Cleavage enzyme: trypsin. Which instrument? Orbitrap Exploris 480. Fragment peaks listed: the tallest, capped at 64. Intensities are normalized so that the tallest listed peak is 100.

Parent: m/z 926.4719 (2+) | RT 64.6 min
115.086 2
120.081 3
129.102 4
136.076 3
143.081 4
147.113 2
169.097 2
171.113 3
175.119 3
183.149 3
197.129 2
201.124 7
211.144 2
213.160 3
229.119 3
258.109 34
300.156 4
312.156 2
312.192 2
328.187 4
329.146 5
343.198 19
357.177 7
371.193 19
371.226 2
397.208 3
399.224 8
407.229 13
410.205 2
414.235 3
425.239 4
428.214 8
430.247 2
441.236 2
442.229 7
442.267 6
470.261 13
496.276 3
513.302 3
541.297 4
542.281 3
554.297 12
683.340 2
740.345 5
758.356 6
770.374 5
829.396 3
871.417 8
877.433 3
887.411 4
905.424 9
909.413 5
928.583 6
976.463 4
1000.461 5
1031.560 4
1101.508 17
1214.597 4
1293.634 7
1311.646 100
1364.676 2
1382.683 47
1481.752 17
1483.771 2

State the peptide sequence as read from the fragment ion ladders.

The precursor appears at m/z 926.4719 with charge 2+; its neutral mass is 1850.929 Da.

Stepping through the y ions from the C-terminus, beginning from water plus a proton (19.018):
y1 147.113: +128.095 = K
y3 407.229: +260.116 = a gap consistent with L/I + M(+15.99), or P + Y
y4 554.297: +147.068 = F
y5 683.340: +129.043 = E
y6 770.374: +87.034 = S
y7 871.417: +101.043 = T
y8 1000.461: +129.044 = E
y9 1101.508: +101.047 = T
y10 1214.597: +113.089 = L/I
y11 1311.646: +97.049 = P
y12 1382.683: +71.037 = A
y13 1481.752: +99.069 = V
Beyond the last y ion, up to the whole peptide (MH+): 370.18 = a gap, not read here

Beginning at a proton (1.007), read the b ions from the N-terminus:
b2 143.081: +142.074 = a gap consistent with A + A
b3 258.109: +115.028 = D
b4 371.193: +113.084 = L/I
b5 470.261: +99.068 = V
b6 541.297: +71.036 = A

What the steps support is [gap 142.074]DLVAPLTETSEF[gap 260.116]K; they leave the rest open. Leu and Ile weigh the same, so both are written L.

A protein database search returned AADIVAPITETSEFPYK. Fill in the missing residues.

AA weighs 142.074, for the gap of 142.074.
PY weighs 260.116, for the gap of 260.116.
Calculated mass 1850.930 Da; observed 1850.929 Da.

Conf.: 99%
Explained peaks:
- 115.086: a2+
- 120.081: immonium F
- 129.102: y1-H2O+
- 136.076: immonium Y
- 143.081: b2+
- 147.113: y1+
- 169.097: AP internal
- 171.113: VA internal
- 183.149: PI-CO internal
- 201.124: DI-CO internal
- 211.144: PI internal
- 213.160: IV internal
- 229.119: DI internal
- 258.109: b3+
- 300.156: ADI internal
- 312.192: PIT internal
- 328.187: DIV internal
- 343.198: a4+
- 371.193: b4+
- 399.224: ADIV internal
- 407.229: y3+
- 441.236: PITE internal
- 442.267: a5+
- 470.261: b5+
- 513.302: a6+
- 541.297: b6+
- 542.281: PITET internal
- 554.297: y4+
- 683.340: y5+
- 770.374: y6+
- 871.417: y7+
- 1000.461: y8+
- 1101.508: y9+
- 1214.597: y10+
- 1293.634: y11-H2O+
- 1311.646: y11+
- 1364.676: y12-H2O+
- 1382.683: y12+
- 1481.752: y13+